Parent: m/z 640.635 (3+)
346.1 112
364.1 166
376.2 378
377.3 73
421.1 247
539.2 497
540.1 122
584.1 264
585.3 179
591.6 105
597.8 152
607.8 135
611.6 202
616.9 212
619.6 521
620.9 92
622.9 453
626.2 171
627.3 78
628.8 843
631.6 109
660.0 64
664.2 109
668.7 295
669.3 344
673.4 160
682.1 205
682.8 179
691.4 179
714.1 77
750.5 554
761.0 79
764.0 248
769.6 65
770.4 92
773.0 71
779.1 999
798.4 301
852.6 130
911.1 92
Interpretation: (+42.01)-SSFGYDPYFSTSYK(+229.16), probability 99%
Modified residues: acetylation on the N-terminus and a TMT 6/10/11-plex tag on K14
Formula: C88[13C]4H123N16[15N]O28
Intensity explained: 49%
Bonds covered: 8 of 13
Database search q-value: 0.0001
Precursor neutral mass: 1918.883 Da
Interpreted peaks: 779.1 is y11++; 750.5 is y10++; 539.2 is y2; 376.2 is y1; 669.3 is y9++; 584.1 is b5; 421.1 is b4; 611.6 is y8++; 691.4 is b12++; 626.2 is y3; 364.1 is b3; 852.6 is y12++; 540.1 is y2 iso1; 346.1 is b3-H2O; 627.3 is y3 iso1; 377.3 is y1 iso1; 773.0 is b13++

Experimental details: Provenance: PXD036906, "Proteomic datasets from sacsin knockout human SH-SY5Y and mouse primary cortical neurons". Sample origin: Mus musculus. Proteins were cut into peptides with trypsin. Tandem mass spectra were obtained by CID. Fragments were measured at unit resolution, so match them within 0.5 m/z.